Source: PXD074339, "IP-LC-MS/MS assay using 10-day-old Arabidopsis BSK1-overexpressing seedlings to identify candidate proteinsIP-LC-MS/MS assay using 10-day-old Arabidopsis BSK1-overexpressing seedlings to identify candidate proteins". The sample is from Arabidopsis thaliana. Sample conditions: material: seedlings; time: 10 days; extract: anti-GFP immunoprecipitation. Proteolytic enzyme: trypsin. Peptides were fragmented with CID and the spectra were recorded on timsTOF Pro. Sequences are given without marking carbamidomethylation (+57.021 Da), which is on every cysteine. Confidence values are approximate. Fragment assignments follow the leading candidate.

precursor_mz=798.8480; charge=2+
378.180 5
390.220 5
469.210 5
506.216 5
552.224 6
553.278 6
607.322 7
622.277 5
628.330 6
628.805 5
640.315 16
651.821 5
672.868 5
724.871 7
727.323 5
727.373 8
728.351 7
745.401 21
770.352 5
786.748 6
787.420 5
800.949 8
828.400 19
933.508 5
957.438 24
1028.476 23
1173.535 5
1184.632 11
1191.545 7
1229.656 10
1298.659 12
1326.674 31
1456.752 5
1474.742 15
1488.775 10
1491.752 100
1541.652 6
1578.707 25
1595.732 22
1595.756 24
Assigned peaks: y3 at 390.220, y4 at 553.278, y5 at 640.315, y7 at 828.400, y8 at 957.438, y9 at 1028.476, y10 at 1191.545, y13^2 at 770.352, y10-H2O at 1173.535, b5-NH3 at 552.224, b6-H2O at 622.277
Shortlist: {"GNSFYAETSSYSQR": "99%"}
Explained intensity: 24% | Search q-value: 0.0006 | Precursor neutral mass: 1595.681 Da | Stretches of unproven order: N2-F4, T8-S9, S12-R14